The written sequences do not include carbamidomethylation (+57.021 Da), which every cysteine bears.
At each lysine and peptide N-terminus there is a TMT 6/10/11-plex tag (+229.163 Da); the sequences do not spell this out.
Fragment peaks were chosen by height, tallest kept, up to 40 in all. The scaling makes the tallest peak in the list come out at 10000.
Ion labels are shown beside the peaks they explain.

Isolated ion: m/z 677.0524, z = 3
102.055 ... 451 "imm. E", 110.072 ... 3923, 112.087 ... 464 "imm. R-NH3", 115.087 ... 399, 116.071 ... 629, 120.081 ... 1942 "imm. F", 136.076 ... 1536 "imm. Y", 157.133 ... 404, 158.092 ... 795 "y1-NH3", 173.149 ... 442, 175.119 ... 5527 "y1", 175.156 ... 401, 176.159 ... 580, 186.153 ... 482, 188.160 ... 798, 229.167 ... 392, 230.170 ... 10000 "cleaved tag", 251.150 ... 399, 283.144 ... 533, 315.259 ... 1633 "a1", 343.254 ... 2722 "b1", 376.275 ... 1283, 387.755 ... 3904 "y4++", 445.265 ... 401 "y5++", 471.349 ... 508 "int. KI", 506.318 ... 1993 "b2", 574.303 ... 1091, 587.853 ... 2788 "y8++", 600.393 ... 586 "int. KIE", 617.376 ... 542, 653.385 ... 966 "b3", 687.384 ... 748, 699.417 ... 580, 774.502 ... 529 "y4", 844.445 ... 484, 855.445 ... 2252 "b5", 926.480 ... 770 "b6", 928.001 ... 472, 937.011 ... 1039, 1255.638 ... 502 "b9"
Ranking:
1) LYFSDATLDKIER (99%)
Formula: C87[13C]8H151N19[15N]2O27
Backbone bonds with an ion: 8 of 12
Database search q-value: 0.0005

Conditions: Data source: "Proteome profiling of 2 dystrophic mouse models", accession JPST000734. The sample derives from Mus musculus. Recorded for this sample: strain: C57BL/6 background; material: tibialis anterior muscle; health: mixed: healthy and Duchenne muscular dystrophy models; multiplexed genotypes: wild type, mdx, mdx52 (3 mice each); fraction: IEF fraction 52. Digestion protease: trypsin. Spectra from Q Exactive, fragmentation method HCD.